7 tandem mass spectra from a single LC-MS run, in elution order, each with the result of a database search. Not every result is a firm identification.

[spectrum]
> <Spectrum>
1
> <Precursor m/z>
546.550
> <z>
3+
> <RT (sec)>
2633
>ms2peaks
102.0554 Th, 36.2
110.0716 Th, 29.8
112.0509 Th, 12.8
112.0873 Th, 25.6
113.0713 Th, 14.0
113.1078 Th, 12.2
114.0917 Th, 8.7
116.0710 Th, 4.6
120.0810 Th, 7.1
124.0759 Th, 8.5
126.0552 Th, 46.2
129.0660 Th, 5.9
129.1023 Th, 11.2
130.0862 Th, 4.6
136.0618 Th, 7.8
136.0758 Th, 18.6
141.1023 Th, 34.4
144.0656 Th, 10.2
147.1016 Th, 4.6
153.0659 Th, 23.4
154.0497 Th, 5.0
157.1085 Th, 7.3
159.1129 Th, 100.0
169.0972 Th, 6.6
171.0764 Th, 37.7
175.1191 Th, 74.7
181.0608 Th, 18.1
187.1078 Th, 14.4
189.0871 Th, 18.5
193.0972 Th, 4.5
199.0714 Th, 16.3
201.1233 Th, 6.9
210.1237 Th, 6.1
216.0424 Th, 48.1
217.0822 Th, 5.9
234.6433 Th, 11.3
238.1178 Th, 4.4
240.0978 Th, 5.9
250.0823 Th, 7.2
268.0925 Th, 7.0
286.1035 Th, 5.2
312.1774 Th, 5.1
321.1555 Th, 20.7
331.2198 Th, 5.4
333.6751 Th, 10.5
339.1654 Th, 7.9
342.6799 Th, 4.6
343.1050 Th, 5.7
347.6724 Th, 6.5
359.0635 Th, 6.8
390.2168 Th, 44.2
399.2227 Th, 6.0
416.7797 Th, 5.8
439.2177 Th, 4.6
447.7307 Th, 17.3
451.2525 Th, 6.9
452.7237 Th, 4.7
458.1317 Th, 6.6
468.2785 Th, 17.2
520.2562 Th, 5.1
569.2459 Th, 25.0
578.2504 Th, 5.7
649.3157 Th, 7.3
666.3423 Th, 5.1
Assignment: ESSVY(ph)DIS(ph)EHRR
Reliability: 85%
Next best: ESS(ph)VYDIS(ph)EHRR, probability 5%
Too few site-determining ions to place the modification firmly.
Modifications: phosphorylation on Y5 and phosphorylation on S8 | Theoretical neutral mass: 1636.6284 Da | Cleavages seen: 4 of 11 | From protein: Glutamate receptor ionotropic, NMDA 2B (Grin2b, Q01097) | Residues the ladder does not order: E1-S2, S3-E9
Annotated peaks, assuming the first: 102.06: a1, 110.07: imm. H, 112.09: imm. R-NH3, 136.08: imm. Y, 157.11: y1-H2O, 175.12: y1, 189.09: a2, 199.07: b2-H2O, 216.04: imm. Y(ph), 217.08: b2, 234.64: y3^2, 286.10: b3-H2O, 331.22: y2, 333.68: y5-H3PO4^2, 390.22: y6-H3PO4^2, 447.73: y7-H3PO4^2, 451.25: y3-NH3, 458.13: internal VY(ph)D, 468.28: y3, 569.25: y8-H3PO4^2, 666.34: y5-H3PO4

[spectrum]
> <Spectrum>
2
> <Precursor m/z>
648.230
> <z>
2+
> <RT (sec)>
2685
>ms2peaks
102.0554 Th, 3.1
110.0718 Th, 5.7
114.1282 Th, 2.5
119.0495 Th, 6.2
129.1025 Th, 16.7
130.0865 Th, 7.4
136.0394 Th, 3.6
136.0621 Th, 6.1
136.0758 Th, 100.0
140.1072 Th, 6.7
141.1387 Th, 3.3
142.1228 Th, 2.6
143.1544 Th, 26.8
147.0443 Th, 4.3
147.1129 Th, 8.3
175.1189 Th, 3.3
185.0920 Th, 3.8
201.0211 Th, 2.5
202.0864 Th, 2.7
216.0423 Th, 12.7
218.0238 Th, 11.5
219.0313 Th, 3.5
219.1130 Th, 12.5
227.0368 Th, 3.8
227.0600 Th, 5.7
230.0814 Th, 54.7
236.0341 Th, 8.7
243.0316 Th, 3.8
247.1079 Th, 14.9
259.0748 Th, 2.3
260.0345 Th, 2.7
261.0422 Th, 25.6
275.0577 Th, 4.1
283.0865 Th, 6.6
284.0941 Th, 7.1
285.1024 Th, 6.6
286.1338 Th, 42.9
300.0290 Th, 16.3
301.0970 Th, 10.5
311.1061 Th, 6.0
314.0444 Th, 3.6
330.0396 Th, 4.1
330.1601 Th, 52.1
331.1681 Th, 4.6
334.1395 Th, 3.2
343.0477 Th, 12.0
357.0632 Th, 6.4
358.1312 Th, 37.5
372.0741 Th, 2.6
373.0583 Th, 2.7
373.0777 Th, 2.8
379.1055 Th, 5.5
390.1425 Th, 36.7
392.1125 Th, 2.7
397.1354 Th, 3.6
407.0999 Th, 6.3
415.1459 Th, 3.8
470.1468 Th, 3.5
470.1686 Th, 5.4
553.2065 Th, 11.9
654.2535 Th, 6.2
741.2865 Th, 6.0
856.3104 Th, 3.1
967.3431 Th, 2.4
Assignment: YM(ox)EDSTYY(ph)K
Reliability: 95%
Modifications: oxidation on M2 and phosphorylation on Y8 | Theoretical neutral mass: 1294.4465 Da | Cleavages seen: 7 of 8 | From protein: Focal adhesion kinase 1 (Ptk2, P34152) | Residues the ladder does not order: Y1-M2
Annotated peaks: 102.06: imm. E, 129.10: y1-H2O, 130.09: y1-NH3, 136.08: imm. Y, 147.11: y1, 216.04: imm. Y(ph), 247.11: b2-CH4SO, 311.11: b2, 390.14: y2, 392.11: internal M(ox)ED, 553.21: y3, 654.25: y4, 741.29: y5, 856.31: y6, 967.34: y7-H2O

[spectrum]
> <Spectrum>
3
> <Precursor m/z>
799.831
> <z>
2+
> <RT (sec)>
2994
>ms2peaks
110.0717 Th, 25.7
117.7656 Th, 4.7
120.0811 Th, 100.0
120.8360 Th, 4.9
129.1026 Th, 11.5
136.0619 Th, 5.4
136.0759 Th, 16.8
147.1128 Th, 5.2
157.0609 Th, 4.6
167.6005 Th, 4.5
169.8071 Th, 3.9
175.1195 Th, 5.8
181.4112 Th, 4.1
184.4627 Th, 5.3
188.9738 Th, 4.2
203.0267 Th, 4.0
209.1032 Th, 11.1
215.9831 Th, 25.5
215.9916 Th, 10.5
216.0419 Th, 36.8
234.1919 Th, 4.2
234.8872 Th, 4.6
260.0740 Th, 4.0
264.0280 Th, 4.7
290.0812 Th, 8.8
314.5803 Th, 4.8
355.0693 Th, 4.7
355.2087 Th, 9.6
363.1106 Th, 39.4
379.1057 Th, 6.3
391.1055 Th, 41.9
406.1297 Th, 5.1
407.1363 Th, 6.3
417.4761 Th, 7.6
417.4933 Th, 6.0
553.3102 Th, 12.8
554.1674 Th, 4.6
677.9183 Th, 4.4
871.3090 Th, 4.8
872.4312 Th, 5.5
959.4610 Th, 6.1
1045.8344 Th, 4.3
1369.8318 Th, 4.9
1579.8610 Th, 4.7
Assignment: FY(ph)YSSGSSSPTHAK
Reliability: 90%
Modifications: phosphorylation on Y2 | Theoretical neutral mass: 1597.6450 Da | Cleavages seen: 5 of 13 | From protein: Claudin-11 (Cldn11, Q60771) | Residues the ladder does not order: F1-Y2, S4-S9, P10-T11, H12-A13
Annotated peaks: 110.07: imm. H, 120.08: imm. F, 129.10: y1-H2O, 136.08: imm. Y, 147.11: y1, 209.10: internal HA, 216.04: imm. Y(ph), 355.21: y3, 363.11: a2, 391.11: b2, 553.31: y5, 554.17: b3

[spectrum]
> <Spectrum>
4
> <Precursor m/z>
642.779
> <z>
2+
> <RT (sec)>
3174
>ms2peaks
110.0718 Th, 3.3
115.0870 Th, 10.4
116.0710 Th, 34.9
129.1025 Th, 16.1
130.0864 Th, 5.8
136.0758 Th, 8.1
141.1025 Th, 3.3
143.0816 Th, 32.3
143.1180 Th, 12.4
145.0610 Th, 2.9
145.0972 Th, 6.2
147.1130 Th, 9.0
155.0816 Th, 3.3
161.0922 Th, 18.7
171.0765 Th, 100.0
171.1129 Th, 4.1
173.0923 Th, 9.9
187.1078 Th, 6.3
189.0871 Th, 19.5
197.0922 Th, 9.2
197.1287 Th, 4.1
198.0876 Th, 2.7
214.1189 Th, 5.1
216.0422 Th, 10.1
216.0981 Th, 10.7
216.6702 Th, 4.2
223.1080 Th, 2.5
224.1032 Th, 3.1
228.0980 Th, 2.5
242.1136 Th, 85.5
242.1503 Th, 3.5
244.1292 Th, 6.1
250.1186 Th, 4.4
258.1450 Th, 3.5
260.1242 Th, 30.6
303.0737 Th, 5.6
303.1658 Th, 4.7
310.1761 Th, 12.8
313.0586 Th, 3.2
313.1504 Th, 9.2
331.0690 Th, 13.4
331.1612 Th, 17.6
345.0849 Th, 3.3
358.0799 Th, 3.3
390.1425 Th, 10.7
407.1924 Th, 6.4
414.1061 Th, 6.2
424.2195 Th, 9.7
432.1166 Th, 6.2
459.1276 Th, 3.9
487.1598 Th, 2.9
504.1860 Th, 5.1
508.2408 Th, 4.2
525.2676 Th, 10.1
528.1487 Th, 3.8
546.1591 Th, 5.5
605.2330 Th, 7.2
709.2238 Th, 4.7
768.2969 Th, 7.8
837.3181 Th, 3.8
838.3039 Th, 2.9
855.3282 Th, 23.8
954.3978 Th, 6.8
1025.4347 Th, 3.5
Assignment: STAAVSY(ph)TNYK
Reliability: 75%
Next best: STAAVSYTNY(ph)K, probability 25%
Too few site-determining ions to place the modification firmly.
From protein: Disks large-associated protein 2 (Dlgap2, Q8BJ42)
Annotated peaks, assuming the first: 115.09: internal AA-CO, 129.10: y1-H2O, 130.09: y1-NH3, 136.08: imm. Y, 143.08: internal AA, 143.12: internal AV-CO, 145.10: internal TA-CO, 147.11: y1, 155.08: internal TA-H2O, 161.09: a2, 171.08: b2-H2O, 171.11: internal AV, 173.09: internal TA, 187.11: internal VS, 189.09: b2, 198.09: internal TN-H2O, 216.04: imm. Y(ph), 216.10: internal TN, 242.11: b3-H2O, 242.15: internal AAV, 244.13: internal TAA, 258.15: internal AVS, 260.12: b3, 303.07: internal SY(ph)-CO, 303.17: a4, 310.18: y2, 313.06: internal SY(ph)-H2O, 313.15: b4-H2O, 331.07: internal SY(ph), 331.16: b4, 345.08: internal Y(ph)T, 407.19: y3-NH3, 414.11: internal SY(ph)T-H2O, 424.22: y3, 432.12: internal SY(ph)T, 459.13: internal Y(ph)TN, 508.24: y4-NH3, 525.27: y4, 546.16: internal SY(ph)TN, 768.30: y5, 837.32: y6-H2O, 838.30: y6-NH3, 855.33: y6, 954.40: y7, 1025.43: y8

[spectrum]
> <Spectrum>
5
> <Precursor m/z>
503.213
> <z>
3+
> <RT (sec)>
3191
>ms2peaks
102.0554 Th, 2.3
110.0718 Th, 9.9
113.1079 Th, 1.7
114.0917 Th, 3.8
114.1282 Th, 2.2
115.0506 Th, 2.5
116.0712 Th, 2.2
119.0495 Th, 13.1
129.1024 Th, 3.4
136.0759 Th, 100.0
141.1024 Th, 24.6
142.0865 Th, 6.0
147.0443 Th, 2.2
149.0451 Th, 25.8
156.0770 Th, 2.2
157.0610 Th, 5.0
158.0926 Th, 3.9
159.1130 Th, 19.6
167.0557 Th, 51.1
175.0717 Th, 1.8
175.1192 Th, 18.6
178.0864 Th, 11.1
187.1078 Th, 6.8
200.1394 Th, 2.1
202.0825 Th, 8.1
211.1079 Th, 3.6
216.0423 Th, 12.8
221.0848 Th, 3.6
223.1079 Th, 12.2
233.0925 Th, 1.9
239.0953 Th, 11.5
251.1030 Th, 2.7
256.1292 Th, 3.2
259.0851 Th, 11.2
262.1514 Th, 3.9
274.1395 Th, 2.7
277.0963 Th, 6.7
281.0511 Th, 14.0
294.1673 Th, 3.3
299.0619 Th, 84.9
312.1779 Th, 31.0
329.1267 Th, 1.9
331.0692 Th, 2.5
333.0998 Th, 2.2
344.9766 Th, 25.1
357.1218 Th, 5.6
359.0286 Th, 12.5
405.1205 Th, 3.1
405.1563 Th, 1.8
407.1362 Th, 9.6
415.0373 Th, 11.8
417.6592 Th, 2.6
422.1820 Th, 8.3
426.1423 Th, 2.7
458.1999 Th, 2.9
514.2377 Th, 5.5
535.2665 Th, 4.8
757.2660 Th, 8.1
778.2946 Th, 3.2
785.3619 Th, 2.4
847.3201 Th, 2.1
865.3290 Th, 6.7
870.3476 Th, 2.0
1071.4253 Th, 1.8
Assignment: YSSVSNIY(ph)SDHR
Reliability: 99%
Modifications: phosphorylation on Y8 | Theoretical neutral mass: 1506.6140 Da | Cleavages seen: 7 of 11 | From protein: Protein bassoon (Bsn, O88737) | Residues the ladder does not order: Y1-S2, S3-V4, S5-N6, S9-D10
Annotated peaks: 110.07: imm. H, 136.08: imm. Y, 158.09: y1-NH3, 175.12: y1, 216.04: imm. Y(ph), 223.11: a2, 233.09: b2-H2O, 251.10: b2, 256.13: internal SSV-H2O, 274.14: internal SSV, 294.17: y2-H2O, 312.18: y2, 514.24: y4, 757.27: y5, 870.35: y6, 1071.43: y8

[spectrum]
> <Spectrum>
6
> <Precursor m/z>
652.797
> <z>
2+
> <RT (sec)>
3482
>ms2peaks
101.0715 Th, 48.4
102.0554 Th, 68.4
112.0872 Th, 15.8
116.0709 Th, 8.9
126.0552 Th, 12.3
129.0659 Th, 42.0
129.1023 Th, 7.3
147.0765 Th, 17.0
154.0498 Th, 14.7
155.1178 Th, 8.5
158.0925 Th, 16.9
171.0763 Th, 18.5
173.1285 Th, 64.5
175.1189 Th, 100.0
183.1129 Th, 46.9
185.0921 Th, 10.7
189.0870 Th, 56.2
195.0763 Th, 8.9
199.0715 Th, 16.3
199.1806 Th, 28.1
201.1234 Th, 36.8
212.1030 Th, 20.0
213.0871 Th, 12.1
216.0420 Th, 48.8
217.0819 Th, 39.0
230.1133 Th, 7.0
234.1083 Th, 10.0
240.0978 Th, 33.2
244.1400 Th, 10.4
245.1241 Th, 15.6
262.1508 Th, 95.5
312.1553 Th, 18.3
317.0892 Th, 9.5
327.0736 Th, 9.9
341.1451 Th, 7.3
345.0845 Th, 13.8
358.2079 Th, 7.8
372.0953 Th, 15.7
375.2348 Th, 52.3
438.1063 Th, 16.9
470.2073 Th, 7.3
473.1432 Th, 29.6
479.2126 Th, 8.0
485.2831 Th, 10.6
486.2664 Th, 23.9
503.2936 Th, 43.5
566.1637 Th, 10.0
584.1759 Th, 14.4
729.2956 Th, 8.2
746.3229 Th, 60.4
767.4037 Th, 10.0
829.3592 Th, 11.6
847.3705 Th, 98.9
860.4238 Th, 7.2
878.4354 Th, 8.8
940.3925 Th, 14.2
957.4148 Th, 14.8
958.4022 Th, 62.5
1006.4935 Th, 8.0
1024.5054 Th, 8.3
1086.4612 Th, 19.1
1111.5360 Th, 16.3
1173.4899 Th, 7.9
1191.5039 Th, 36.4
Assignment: ISEQTY(ph)QLSR
Reliability: 99%
Modifications: phosphorylation on Y6 | Theoretical neutral mass: 1303.5809 Da | Cleavages seen: 8 of 9 | From protein: Syntaxin-binding protein 1 (Stxbp1, O08599) | Residues the ladder does not order: E3-Q4
Annotated peaks: 101.07: imm. Q, 102.06: imm. E, 112.09: imm. R-NH3, 158.09: y1-NH3, 173.13: a2, 175.12: y1, 183.11: b2-H2O, 189.09: internal SE-CO, 199.07: internal SE-H2O, 201.12: b2, 212.10: internal QT-H2O, 216.04: imm. Y(ph), 217.08: internal SE, 230.11: internal QT, 244.14: y2-H2O, 245.12: y2-NH3, 262.15: y2, 312.16: b3-H2O, 317.09: internal TY(ph)-CO, 327.07: internal TY(ph)-H2O, 345.08: internal TY(ph), 358.21: y3-NH3, 372.10: internal Y(ph)Q, 375.23: y3, 473.14: internal QTY(ph), 479.21: y7-H2O^2, 485.28: y4-H2O, 486.27: y4-NH3, 503.29: y4, 729.30: y5-NH3, 746.32: y5, 829.36: y6-H2O, 847.37: y6, 957.41: y7-H2O, 958.40: y7-NH3, 1086.46: y8-H2O, 1173.49: y9-H2O, 1191.50: y9

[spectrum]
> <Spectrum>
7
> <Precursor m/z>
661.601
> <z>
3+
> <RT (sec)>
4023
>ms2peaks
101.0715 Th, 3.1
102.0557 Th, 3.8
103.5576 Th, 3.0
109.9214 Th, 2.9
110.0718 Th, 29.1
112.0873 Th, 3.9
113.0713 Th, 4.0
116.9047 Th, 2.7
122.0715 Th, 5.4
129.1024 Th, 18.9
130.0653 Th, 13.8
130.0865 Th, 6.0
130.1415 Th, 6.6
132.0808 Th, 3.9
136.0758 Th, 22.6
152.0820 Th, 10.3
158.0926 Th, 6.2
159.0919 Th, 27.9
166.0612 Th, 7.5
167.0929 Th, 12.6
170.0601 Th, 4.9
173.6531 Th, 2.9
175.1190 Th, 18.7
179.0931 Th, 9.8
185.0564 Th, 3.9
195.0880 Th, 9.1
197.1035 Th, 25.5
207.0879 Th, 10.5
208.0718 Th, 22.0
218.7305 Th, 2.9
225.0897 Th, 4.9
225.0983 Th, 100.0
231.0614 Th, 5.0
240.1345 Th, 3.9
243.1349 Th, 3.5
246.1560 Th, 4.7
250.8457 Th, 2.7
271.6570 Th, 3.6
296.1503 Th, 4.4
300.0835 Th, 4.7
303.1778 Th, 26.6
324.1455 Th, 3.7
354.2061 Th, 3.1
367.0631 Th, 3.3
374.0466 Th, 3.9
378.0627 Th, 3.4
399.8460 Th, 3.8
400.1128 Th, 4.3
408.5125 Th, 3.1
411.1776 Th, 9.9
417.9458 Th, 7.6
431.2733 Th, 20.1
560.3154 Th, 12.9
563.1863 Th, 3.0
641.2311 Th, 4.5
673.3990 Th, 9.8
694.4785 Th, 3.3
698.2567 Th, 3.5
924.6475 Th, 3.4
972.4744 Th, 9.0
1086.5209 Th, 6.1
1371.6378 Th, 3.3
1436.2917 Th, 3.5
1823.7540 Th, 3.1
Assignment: SHWDDGTNDS(ph)DLEKGAR
Reliability: 98%
Modifications: phosphorylation on S10 | Theoretical neutral mass: 1981.7803 Da | Cleavages seen: 10 of 16 | From protein: Microtubule-associated protein 1A (Map1a, Q9QYR6) | Residues the ladder does not order: S1-H2, T7-D11
Annotated peaks: 102.06: imm. E, 110.07: imm. H, 112.09: imm. R-NH3, 158.09: y1-NH3, 159.09: imm. W, 175.12: y1, 197.10: a2, 207.09: b2-H2O, 225.10: b2, 231.06: internal DD, 243.13: internal LE, 246.16: y2, 271.66: y5-H2O^2, 296.15: internal HW-CO, 303.18: y3, 324.15: internal HW, 411.18: b3, 431.27: y4, 560.32: y5, 641.23: b5, 673.40: y6, 698.26: b6, 972.47: y9-H3PO4, 1086.52: y10-H3PO4

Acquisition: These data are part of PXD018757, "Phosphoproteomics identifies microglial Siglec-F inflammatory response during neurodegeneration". The specimen is from Mus musculus. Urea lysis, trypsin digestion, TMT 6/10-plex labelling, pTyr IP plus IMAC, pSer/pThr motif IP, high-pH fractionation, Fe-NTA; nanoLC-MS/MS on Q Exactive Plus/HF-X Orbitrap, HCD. Recorded for this sample: method: TMT labelled, phosphopeptide enrichment, LC-MS/MS; extract: phosphotyrosine enrichment. Proteins were cut into peptides with trypsin. The spectra were recorded with HCD fragmentation.